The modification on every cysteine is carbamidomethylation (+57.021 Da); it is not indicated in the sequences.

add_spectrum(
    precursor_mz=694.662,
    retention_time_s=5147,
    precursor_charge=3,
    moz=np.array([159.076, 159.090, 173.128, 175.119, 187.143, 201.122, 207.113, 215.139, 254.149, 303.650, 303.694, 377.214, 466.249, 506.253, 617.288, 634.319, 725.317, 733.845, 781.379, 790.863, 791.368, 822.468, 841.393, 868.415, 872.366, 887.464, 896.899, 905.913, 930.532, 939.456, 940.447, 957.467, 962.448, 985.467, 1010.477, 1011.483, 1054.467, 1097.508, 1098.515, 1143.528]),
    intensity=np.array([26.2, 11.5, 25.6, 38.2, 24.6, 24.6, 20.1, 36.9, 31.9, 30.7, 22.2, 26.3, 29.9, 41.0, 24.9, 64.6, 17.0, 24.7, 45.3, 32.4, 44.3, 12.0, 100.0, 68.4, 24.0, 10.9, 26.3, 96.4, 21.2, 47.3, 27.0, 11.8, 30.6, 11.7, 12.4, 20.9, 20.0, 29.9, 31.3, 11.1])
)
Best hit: unassigned

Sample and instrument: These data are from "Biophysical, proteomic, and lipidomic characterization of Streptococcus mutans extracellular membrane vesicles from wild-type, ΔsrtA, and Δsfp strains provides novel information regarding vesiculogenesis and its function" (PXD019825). Species: Streptococcus mutans serotype C. Enzymatic digestion was performed using trypsin. The experiment used Q Exactive HF as its mass spectrometer.